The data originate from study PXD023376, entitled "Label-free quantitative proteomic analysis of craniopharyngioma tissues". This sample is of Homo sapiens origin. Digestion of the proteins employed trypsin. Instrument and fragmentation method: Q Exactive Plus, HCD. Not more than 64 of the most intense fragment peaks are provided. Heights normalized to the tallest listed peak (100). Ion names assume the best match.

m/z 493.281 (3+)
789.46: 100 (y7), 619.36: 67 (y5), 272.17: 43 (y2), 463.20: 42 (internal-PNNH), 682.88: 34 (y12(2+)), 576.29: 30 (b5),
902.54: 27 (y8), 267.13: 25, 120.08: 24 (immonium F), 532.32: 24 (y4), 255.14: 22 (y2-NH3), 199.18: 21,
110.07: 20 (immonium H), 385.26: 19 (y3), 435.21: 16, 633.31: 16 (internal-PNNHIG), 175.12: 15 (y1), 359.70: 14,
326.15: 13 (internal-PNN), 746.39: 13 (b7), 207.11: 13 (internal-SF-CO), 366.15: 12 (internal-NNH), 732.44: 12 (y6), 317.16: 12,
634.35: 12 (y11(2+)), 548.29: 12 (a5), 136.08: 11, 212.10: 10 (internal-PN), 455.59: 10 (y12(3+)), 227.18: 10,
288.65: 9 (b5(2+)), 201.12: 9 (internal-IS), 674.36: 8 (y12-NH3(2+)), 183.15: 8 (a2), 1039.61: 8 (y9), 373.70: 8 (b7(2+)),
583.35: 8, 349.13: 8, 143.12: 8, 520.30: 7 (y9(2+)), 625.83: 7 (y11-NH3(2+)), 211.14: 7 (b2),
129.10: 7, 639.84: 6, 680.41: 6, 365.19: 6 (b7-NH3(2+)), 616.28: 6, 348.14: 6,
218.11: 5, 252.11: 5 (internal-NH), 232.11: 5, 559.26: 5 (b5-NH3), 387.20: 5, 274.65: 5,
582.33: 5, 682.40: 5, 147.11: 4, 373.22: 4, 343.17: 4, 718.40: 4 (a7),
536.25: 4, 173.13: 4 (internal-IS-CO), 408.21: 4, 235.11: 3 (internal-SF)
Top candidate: LPNNHIGISFIPR (99%)
Mods: none
Calculated mass: 1476.8201 Da
Share of listed intensity explained: 76%
From protein: Filamin-B (FLNB, O75369)
Organism: Homo sapiens
Measured neutral mass: 1476.821 Da